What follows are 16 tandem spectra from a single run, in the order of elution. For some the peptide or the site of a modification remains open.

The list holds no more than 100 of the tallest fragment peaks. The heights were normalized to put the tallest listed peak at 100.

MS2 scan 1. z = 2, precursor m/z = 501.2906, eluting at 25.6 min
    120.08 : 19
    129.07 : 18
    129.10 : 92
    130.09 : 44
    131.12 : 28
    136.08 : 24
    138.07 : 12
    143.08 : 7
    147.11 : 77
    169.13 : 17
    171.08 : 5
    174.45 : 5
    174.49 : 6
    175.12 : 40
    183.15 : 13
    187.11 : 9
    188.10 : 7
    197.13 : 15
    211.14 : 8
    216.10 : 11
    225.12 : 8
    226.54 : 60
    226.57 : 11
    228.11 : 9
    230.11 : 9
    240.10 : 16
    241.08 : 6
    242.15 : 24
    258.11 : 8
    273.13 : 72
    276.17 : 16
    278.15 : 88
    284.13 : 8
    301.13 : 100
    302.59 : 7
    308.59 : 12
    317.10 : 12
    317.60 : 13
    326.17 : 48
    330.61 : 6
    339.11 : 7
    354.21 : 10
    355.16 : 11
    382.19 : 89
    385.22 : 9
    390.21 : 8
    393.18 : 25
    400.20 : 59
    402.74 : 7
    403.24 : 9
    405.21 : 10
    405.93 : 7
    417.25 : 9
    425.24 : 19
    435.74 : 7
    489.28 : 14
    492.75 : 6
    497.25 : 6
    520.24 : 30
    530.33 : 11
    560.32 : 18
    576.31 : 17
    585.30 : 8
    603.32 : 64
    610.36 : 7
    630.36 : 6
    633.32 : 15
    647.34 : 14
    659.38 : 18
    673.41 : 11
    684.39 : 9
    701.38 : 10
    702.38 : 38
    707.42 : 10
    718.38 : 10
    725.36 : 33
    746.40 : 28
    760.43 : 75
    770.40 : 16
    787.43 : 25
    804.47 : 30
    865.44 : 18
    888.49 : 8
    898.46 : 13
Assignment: LQSLATNVR
Match probability: 0.90
Modified residues: none
Theoretical neutral mass: 1000.5665 Da
Bond coverage: 6 of 8
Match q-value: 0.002
Stretches of unproven order: T6-V8
Fragment ions: 175.12 -> y1; 489.28 -> y4; 560.32 -> y5; 673.41 -> y6; 760.43 -> y7; 888.49 -> y8; 242.15 -> b2; 435.74 -> y8-H2O²⁺; 225.12 -> b2-NH3; 425.24 -> b4-NH3
Likely also present: HYVPIDMK, charge 2, m/z 501.76; its peaks: 147.11 -> y1; 278.15 -> y2; 301.13 -> b2; 393.18 -> y3; 400.20 -> b3; 497.25 -> b4; 603.32 -> y5; 702.38 -> y6; 725.36 -> b6

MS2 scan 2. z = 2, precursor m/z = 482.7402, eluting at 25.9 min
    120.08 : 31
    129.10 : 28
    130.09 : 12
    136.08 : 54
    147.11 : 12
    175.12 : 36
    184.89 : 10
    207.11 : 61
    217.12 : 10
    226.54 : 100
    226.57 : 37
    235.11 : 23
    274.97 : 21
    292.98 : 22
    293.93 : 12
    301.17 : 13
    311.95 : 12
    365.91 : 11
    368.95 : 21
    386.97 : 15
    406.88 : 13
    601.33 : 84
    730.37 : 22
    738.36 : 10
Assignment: AYEPSLER
Match probability: 0.90
Modified residues: none
Theoretical neutral mass: 963.4662 Da
Bond coverage: 3 of 7
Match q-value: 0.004
Stretches of unproven order: A1-Y2, P4-E7
Fragment ions: 175.12 -> y1; 601.33 -> y5; 301.17 -> y5²⁺; 730.37 -> y6; 235.11 -> b2; 207.11 -> a2; 136.08 -> imm(Y)

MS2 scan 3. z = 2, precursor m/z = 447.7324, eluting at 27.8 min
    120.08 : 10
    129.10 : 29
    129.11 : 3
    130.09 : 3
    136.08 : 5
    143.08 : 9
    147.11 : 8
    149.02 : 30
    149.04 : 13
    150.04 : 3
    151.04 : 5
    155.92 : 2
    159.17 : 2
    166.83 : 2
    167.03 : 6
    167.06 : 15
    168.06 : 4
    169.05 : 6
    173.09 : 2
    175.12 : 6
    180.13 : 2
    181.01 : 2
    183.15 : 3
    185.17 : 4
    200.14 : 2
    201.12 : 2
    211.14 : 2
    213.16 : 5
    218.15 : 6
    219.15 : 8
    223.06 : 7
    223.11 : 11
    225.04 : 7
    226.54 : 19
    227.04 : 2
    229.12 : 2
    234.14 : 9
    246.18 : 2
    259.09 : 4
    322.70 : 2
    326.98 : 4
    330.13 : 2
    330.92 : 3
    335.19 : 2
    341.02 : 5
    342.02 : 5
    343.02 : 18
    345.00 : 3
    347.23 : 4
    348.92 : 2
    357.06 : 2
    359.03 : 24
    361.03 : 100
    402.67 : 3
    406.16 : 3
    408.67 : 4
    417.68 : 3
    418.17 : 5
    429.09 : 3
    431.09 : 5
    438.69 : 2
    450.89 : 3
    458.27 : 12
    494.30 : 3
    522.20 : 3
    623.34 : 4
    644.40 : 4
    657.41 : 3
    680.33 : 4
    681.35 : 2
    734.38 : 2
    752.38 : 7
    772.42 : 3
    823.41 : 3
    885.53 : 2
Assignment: AAEEFLSK
Match probability: 0.90
Modified residues: none
Theoretical neutral mass: 893.4494 Da
Bond coverage: 7 of 7
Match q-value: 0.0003
Stretches of unproven order: none
Fragment ions: 147.11 -> y1; 234.14 -> y2; 347.23 -> y3; 494.30 -> y4; 623.34 -> y5; 752.38 -> y6; 823.41 -> y7; 143.08 -> b2; 129.10 -> y1-H2O; 130.09 -> y1-NH3; 734.38 -> y6-H2O; 120.08 -> imm(F)

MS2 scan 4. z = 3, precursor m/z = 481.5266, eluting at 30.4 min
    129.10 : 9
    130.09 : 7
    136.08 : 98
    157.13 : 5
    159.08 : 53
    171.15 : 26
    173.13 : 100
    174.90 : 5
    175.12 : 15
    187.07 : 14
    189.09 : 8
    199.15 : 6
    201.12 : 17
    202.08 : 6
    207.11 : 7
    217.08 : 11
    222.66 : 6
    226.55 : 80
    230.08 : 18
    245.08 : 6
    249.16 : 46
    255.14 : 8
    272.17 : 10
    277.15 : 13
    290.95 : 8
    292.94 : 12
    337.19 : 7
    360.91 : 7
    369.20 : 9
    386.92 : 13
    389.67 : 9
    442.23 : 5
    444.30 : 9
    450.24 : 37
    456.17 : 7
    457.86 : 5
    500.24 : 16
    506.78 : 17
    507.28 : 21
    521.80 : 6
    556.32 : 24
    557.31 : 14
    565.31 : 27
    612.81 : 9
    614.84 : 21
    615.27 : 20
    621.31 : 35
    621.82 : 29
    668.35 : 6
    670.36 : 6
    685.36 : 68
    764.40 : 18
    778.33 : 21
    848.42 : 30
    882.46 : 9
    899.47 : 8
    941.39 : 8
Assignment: DAEDAYYDMHGR
Match probability: 0.99
Modified residues: none
Theoretical neutral mass: 1441.5568 Da
Bond coverage: 7 of 11
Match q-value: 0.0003
Stretches of unproven order: D1-A2, E3-A5, H10-G11
Fragment ions: 175.12 -> y1; 369.20 -> y3; 500.24 -> y4; 615.27 -> y5; 778.33 -> y6; 389.67 -> y6²⁺; 941.39 -> y7; 187.07 -> b2; 159.08 -> a2; 136.08 -> imm(Y)

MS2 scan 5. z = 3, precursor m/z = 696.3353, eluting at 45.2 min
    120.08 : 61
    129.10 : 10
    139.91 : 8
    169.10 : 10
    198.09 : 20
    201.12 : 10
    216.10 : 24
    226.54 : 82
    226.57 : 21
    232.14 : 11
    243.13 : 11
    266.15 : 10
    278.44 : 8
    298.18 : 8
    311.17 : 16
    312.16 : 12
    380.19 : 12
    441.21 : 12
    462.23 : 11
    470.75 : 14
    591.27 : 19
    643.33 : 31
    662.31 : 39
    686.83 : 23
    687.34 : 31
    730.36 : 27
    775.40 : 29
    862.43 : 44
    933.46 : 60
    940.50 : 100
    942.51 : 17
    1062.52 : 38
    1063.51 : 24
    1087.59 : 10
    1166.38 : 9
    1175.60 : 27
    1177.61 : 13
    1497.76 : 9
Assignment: TGPAAQSADNSFPLSPHYAR
Match probability: 0.60
Fragment ions: 643.33 -> y5; 730.36 -> y6; 940.50 -> y8; 470.75 -> y8²⁺; 380.19 -> b5-H2O; 298.18 -> int(PLS); 120.08 -> imm(F)
Likely also present: QSLEASLAETEGR, charge 2, m/z 695.84; its peaks: 216.10 -> b2; 232.14 -> y2; 462.23 -> y4; 662.31 -> y6; 775.40 -> y7; 862.43 -> y8; 933.46 -> y9; 1175.60 -> y11

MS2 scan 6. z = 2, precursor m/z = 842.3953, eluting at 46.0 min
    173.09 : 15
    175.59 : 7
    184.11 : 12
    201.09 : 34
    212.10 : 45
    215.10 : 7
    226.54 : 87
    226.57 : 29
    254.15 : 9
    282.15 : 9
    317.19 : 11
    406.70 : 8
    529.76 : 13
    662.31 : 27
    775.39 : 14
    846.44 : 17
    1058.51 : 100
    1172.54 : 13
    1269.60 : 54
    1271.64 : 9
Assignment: EAVDPNPDAITEDAAR
Match probability: 0.99
Modified residues: none
Theoretical neutral mass: 1682.7748 Da
Bond coverage: 8 of 15
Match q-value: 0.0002
Source protein: Proteasome subunit beta (FOMPIDRAFT_144359, S8FEL5)
Stretches of unproven order: E1-A2, V3-D4, P7-D8, T11-D13, A14-R16
Fragment ions: 317.19 -> y3; 662.31 -> y6; 775.39 -> y7; 846.44 -> y8; 1058.51 -> y10; 529.76 -> y10²⁺; 1172.54 -> y11; 1269.60 -> y12; 201.09 -> b2; 282.15 -> b3-H2O; 173.09 -> a2; 184.11 -> int(PN-CO); 212.10 -> int(PN); 215.10 -> int(VD)

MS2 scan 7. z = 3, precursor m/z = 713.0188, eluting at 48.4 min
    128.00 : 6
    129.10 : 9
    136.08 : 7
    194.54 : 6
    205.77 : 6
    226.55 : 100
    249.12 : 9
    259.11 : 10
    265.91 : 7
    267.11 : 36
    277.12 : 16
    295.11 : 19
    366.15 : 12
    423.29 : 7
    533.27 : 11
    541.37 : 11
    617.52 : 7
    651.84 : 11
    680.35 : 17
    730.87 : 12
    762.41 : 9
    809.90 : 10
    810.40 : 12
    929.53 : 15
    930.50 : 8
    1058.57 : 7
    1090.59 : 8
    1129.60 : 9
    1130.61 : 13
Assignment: EFLESATGPDNTLTKGDVSR
Match probability: 0.90
Modified residues: none
Theoretical neutral mass: 2136.0335 Da
Bond coverage: 8 of 19
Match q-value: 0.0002
Source protein: Heme haloperoxidase family profile domain-containing protein (FOMPIDRAFT_1048262, S8EAD3)
Stretches of unproven order: E1-F2, L3-E4, S5-A6, P9-D10, N11-L13, T14-K15, G16-R20
Fragment ions: 533.27 -> y5; 762.41 -> y7; 1090.59 -> y10; 651.84 -> y12²⁺; 680.35 -> y13²⁺; 730.87 -> y14²⁺; 809.90 -> y16²⁺; 277.12 -> b2; 259.11 -> b2-H2O; 249.12 -> a2; 810.40 -> y16²⁺+i
Likely also present: MYAEGTTEPLLAK, charge 2, m/z 712.36; its peaks: 295.11 -> b2; 366.15 -> b3; 541.37 -> y5; 929.53 -> y9; 1058.57 -> y10

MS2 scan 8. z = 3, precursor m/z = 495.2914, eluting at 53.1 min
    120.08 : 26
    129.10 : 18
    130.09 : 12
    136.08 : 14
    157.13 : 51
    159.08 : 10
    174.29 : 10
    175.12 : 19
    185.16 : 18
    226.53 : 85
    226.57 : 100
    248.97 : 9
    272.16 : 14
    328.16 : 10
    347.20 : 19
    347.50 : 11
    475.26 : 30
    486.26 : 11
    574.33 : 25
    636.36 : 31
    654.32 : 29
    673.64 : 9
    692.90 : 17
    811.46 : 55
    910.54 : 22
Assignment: VLLRVDDVVQATR
Match probability: 0.99
Modified residues: none
Theoretical neutral mass: 1482.8518 Da
Bond coverage: 7 of 12
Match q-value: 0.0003
Stretches of unproven order: L3-D7, A11-T12
Fragment ions: 175.12 -> y1; 347.20 -> y3; 475.26 -> y4; 574.33 -> y5; 636.36 -> y11²⁺; 692.90 -> y12²⁺; 811.46 -> b7; 910.54 -> b8; 185.16 -> a2

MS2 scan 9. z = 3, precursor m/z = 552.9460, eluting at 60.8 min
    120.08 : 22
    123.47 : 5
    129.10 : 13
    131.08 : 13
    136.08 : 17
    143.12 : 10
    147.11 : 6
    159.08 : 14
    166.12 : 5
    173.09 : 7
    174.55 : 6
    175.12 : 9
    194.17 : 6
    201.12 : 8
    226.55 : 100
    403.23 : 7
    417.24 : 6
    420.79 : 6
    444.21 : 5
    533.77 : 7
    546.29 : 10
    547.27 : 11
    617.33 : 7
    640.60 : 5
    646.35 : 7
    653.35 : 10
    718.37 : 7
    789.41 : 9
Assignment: SAGYGFVSVATAEAAQK
Match probability: 0.90
Modified residues: none
Theoretical neutral mass: 1655.8155 Da
Bond coverage: 7 of 16
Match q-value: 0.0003
Source protein: RNA-binding domain-containing protein (FOMPIDRAFT_1040339, S8FQL4)
Stretches of unproven order: S1-A2, G3-V9, A14-Q16
Fragment ions: 147.11 -> y1; 417.24 -> y4; 546.29 -> y5; 617.33 -> y6; 718.37 -> y7; 789.41 -> y8; 159.08 -> b2; 129.10 -> y1-H2O; 131.08 -> a2; 547.27 -> prec-NH3³⁺; 120.08 -> imm(F); 136.08 -> imm(Y)

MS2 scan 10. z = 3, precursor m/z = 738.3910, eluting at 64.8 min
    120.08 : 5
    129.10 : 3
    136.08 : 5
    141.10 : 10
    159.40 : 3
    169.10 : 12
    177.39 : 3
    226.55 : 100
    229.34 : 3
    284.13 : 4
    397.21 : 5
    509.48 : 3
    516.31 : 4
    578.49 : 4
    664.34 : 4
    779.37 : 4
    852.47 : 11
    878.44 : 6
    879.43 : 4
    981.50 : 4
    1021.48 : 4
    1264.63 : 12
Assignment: APPALDLSALPADEPTTHQLR
Match probability: 0.60
Fragment ions: 852.47 -> y7; 981.50 -> y8; 1264.63 -> y11; 169.10 -> b2; 141.10 -> a2; 284.13 -> int(PAD); 397.21 -> int(PALD)

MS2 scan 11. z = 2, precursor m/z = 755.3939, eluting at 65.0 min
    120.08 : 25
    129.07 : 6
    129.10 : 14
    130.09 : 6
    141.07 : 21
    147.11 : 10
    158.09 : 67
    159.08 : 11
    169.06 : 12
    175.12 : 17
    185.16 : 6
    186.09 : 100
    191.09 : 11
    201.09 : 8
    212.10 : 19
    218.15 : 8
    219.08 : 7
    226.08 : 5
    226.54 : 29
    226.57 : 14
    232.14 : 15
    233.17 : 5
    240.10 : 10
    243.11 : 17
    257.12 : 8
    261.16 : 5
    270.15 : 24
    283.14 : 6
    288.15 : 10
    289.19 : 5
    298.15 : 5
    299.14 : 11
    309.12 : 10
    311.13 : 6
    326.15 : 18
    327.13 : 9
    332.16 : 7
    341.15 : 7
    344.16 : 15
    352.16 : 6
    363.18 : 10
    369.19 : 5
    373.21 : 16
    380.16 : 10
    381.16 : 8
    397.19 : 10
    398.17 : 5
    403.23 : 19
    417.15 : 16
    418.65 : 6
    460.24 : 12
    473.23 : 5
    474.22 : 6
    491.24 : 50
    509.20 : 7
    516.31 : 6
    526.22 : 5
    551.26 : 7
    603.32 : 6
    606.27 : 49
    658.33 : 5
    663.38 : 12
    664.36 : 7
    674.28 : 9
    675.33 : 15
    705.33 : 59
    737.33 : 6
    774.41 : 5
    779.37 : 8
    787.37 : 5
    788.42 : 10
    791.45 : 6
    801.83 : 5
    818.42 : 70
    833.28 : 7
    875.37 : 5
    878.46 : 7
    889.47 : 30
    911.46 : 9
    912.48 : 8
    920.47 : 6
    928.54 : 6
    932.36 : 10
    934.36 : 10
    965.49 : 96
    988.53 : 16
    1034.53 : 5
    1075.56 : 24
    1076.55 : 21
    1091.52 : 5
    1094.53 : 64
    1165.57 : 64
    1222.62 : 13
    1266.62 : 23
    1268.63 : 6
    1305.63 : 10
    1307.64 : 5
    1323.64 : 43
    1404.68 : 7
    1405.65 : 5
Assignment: SSLFSVTLSQSPEK
Match probability: 0.90
Modified residues: none
Theoretical neutral mass: 1508.7722 Da
Bond coverage: 9 of 13
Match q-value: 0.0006
Source protein: Dipeptidyl-peptidase V (FOMPIDRAFT_96641, S8EPY5)
Stretches of unproven order: S1-L3, S9-Q10, P12-E13
Fragment ions: 147.11 -> y1; 373.21 -> y3; 460.24 -> y4; 675.33 -> y6; 788.42 -> y7; 889.47 -> y8; 988.53 -> y9; 1075.56 -> y10; 1222.62 -> y11; 288.15 -> b3; 129.10 -> y1-H2O; 130.09 -> y1-NH3; 270.15 -> b3-H2O; 603.32 -> b6-H2O; 120.08 -> imm(F)
Likely also present: NAGTAEFLVDQMGR, charge 2, m/z 754.86; its peaks: 175.12 -> y1; 186.09 -> b2; 232.14 -> y2; 243.11 -> b3; 344.16 -> b4; 363.18 -> y3; 491.24 -> y4; 606.27 -> y5; 705.33 -> y6; 818.42 -> y7; 965.49 -> y8; 1094.53 -> y9; 1165.57 -> y10; 1266.62 -> y11; 1323.64 -> y12

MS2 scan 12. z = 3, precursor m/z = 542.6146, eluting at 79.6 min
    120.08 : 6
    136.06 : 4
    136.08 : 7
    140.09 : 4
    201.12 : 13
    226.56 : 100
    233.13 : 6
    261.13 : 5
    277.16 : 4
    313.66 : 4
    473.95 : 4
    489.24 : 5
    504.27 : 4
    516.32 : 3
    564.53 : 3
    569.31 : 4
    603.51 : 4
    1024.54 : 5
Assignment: DLPYLDAVIHEGQR
Match probability: 0.60
Fragment ions: 489.24 -> y4; 313.66 -> y5²⁺; 1024.54 -> y9; 504.27 -> y13³⁺; 569.31 -> b10²⁺; 201.12 -> a2; 136.08 -> imm(Y)

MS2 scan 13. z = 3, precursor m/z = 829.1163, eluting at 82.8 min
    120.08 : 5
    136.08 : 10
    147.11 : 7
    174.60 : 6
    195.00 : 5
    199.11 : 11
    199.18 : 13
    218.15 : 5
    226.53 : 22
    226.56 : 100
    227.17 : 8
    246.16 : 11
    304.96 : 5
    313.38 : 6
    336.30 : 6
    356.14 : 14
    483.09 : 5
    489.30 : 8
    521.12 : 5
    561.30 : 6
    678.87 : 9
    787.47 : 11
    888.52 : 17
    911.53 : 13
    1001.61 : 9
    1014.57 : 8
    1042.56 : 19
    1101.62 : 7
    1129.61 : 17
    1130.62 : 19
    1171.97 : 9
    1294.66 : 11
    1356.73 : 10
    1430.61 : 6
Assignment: VVIRDTGIGMSPEELTANLGTLAK
Match probability: 0.90
Modified residues: none
Theoretical neutral mass: 2484.3258 Da
Bond coverage: 9 of 23
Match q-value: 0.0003
Source protein: Histidine kinase/HSP90-like ATPase domain-containing protein (FOMPIDRAFT_1022261, S8EHG1)
Stretches of unproven order: V1-G9, P12-E14, A17-L19, G20-L22
Fragment ions: 147.11 -> y1; 218.15 -> y2; 489.30 -> y5; 787.47 -> y8; 888.52 -> y9; 1001.61 -> y10; 1356.73 -> y13; 678.87 -> y13²⁺; 911.53 -> b9; 1042.56 -> b10; 1129.61 -> b11; 1014.57 -> a10; 356.14 -> int(PEE)

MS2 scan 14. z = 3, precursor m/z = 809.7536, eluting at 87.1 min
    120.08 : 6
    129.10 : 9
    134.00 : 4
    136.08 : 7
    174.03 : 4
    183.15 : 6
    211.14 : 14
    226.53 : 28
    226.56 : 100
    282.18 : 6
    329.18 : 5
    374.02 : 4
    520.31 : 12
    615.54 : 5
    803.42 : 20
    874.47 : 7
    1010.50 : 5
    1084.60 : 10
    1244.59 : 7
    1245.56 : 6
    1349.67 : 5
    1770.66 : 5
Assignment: (ac)-STVQVEKWEDVPLAPADPIYK
Match probability: 0.90
Modified residues: acetylation on the N-terminus
Theoretical neutral mass: 2426.2369 Da
Bond coverage: 5 of 20
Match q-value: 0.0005
Source protein: Aspartate aminotransferase (FOMPIDRAFT_1021172, S8EM07)
Stretches of unproven order: S1-D10, P12-L13, P15-D17, P18-K21
Fragment ions: 520.31 -> y4; 803.42 -> y7; 874.47 -> y8; 1084.60 -> y10; 1244.59 -> b10; 129.10 -> y1-H2O; 282.18 -> int(PLA); 329.18 -> int(TVQ); 136.08 -> imm(Y)

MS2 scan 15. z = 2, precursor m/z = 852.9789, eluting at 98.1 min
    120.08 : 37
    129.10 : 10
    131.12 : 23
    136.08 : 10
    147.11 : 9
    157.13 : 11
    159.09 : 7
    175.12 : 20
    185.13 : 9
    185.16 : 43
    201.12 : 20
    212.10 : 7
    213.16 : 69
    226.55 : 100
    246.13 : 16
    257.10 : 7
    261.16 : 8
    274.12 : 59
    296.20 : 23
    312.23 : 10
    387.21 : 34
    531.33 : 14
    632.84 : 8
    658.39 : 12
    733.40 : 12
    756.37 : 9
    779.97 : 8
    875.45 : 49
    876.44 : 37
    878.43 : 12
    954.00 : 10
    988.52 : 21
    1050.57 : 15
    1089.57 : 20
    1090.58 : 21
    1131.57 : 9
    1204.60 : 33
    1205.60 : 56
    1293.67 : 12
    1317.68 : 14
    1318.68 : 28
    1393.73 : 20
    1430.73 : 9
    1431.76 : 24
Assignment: VLVTGANGFIAMWVVK
Match probability: 0.90
Modified residues: none
Theoretical neutral mass: 1703.9433 Da
Bond coverage: 6 of 15
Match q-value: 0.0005
Stretches of unproven order: V1-L2, T4-N7, G8-I10, A11-M12, W13-V15
Fragment ions: 147.11 -> y1; 531.33 -> y4; 733.40 -> y6; 1050.57 -> y9; 1393.73 -> y13; 213.16 -> b2; 312.23 -> b3; 129.10 -> y1-H2O; 185.16 -> a2; 120.08 -> imm(F); 159.09 -> imm(W)
Likely also present: LC(cam)LIDTIGC(cam)GLEALR, charge 2, m/z 852.44; its peaks: 175.12 -> y1; 274.12 -> b2; 387.21 -> b3; 658.39 -> y6; 875.45 -> y8; 988.52 -> y9; 1089.57 -> y10; 1204.60 -> y11; 1317.68 -> y12

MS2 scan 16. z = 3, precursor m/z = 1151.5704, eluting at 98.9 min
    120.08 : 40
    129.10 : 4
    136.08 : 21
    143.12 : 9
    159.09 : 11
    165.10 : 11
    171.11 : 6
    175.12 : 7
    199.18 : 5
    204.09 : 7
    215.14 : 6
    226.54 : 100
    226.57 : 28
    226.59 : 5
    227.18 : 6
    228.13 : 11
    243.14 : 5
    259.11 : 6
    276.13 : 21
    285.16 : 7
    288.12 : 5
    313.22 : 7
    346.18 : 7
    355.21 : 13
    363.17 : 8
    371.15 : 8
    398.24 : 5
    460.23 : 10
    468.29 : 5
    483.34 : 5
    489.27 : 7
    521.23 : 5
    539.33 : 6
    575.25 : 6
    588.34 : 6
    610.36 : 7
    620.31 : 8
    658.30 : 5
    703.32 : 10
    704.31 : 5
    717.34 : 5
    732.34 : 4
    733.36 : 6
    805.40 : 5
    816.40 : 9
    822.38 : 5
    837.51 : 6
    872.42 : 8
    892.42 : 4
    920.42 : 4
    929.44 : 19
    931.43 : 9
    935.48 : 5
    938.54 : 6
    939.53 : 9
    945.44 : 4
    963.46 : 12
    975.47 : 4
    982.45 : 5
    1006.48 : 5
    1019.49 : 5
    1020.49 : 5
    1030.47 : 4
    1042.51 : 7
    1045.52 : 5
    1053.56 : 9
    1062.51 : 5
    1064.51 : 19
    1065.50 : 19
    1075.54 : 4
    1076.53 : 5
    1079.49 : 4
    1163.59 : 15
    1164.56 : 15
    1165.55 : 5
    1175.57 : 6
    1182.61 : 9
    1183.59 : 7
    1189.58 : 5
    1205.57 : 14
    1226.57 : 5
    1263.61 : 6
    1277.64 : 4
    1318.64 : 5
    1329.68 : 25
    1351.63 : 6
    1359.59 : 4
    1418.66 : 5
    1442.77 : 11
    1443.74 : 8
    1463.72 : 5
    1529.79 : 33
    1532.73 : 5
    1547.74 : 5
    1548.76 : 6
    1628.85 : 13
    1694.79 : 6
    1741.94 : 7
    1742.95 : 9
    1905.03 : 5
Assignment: IGGIGIELWTM(ox)TEDILFDNIYIGHSVEDASK
Match probability: 0.90
Modified residues: oxidation on M11
Theoretical neutral mass: 3451.6857 Da
Bond coverage: 11 of 30
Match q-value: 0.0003
Source protein: Calnexin (FOMPIDRAFT_1040529, S8FQB4)
Stretches of unproven order: I1-G2, I4-G5, I6-W9, T10-D14, D18-I20, H24-K31
Fragment ions: 872.42 -> y8; 929.44 -> y9; 1042.51 -> y10; 1205.57 -> y11; 1547.74 -> y14; 1694.79 -> y15; 171.11 -> b2; 228.13 -> b3; 398.24 -> b5; 939.53 -> b9; 1532.73 -> b14; 129.10 -> y1-H2O; 717.34 -> y7-H2O; 1443.74 -> b26-H2O²⁺; 143.12 -> a2; 285.16 -> int(GGIG); 489.27 -> int(DILF); 120.08 -> imm(F); 136.08 -> imm(Y); 159.09 -> imm(W)

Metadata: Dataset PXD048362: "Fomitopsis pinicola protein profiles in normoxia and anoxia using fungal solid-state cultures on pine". Taxonomy: Fomitopsis pinicola. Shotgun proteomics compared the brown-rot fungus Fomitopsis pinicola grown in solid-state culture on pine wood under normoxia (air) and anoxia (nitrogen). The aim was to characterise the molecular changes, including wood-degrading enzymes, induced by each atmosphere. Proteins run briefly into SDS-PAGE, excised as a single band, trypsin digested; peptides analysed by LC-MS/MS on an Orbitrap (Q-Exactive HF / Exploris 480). Cleaved with trypsin. The mass spectrometer was Orbitrap Exploris 480.